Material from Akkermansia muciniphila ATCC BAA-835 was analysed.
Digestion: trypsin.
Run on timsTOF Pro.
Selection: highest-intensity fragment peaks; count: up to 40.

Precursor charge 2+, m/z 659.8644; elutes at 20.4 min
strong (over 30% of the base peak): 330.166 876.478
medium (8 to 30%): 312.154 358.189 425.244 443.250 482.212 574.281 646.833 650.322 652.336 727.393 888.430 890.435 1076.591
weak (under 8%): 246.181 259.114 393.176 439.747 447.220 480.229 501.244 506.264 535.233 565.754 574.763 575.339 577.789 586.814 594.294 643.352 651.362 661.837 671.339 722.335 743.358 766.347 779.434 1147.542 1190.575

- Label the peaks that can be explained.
  y(8)+ (876.478); b(3)+ (330.166); y(10)+ (1076.591); b(3)-H2O+ (312.154); b(4)-H2O+ (425.244); b(4)+ (443.250); y(2)+ (246.181); y(5)+ (575.339); y(7)+ (779.434)

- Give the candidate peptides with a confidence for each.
  - IESLPFGDTIVK 99%

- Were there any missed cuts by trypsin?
  No site was missed.

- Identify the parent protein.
  site-specific DNA-methyltransferase (cytosine-N(4)-specific) (Amuc_0325, B2UMV9), residues 125 to 136.